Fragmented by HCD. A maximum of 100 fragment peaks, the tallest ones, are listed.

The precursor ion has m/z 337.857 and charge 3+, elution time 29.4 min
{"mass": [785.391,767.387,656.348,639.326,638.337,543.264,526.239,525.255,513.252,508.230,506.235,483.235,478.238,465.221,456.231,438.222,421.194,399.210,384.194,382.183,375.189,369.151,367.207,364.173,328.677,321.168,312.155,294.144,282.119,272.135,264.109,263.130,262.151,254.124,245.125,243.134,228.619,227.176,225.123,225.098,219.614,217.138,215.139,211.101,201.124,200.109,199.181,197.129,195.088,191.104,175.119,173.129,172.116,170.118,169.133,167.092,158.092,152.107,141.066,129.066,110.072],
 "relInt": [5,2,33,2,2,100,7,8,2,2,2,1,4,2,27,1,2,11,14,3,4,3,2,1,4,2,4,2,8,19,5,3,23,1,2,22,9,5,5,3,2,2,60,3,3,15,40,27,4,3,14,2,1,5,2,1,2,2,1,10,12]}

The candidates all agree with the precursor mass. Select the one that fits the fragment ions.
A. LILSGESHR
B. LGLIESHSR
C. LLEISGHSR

LLEISGHSR (C).

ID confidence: 99%
Fragment ions:
110.072: immonium H
158.092: y1-NH3
167.092: GH-CO internal
173.129: IS-CO internal
175.119: y1
191.104: y3-H2O^2
195.088: GH internal
199.181: a2
200.109: y3^2
201.124: IS internal
215.139: LE-CO internal
219.614: y4-H2O^2
225.098: HS internal
225.123: LE-H2O internal
227.176: b2
228.619: y4^2
243.134: LE internal
245.125: y2-NH3
262.151: y2
263.130: y5-H2O^2
264.109: SGH-H2O internal
272.135: y5^2
282.119: SGH internal
328.677: y6^2
369.151: SGHS internal
382.183: y3-NH3
384.194: y7-H2O^2
399.210: y3
438.222: y4-H2O
456.231: y4
525.255: y5-H2O
526.239: y5-NH3
543.264: y5
638.337: y6-H2O
639.326: y6-NH3
656.348: y6
785.391: y7